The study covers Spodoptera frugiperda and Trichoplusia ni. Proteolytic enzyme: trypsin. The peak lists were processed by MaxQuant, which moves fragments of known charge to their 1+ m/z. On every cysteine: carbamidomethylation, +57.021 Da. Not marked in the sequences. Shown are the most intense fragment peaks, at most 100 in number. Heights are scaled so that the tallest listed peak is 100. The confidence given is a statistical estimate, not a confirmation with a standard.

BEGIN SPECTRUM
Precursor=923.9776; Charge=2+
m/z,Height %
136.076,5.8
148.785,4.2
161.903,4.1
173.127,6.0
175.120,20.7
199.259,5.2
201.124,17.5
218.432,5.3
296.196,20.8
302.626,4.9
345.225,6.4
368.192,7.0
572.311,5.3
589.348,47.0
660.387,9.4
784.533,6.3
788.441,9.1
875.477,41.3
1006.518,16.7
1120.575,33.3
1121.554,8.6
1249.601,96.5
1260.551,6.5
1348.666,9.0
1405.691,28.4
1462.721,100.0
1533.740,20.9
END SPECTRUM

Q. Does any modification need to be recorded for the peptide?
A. None to report.

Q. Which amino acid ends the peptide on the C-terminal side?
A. Arginine, symbol R.

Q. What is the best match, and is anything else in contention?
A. ISLAGGVENMSQAPFAVR, probability 0.99

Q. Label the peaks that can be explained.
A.
a2 173.127
y1 175.120
b2 201.124
b3-H2O 296.196
y3 345.225
y5 589.348
y6 660.387
y7 788.441
y8 875.477
y9 1006.518
y11 1249.601
y12 1348.666
y13 1405.691
y14 1462.721
y15 1533.740

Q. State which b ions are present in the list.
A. b2.

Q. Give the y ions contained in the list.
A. y1, y3, y5, y6, y7, y8, y9, y11, y12, y13, y14 and y15.

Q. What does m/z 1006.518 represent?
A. The peak at m/z 1006.518 belongs to y9, i.e. the last 9 residues (MSQAPFAVR), charge 1+.

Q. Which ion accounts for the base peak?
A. The signal at m/z 1462.721 corresponds to y14, namely the last 14 residues (GGVENMSQAPFAVR), charge 1+.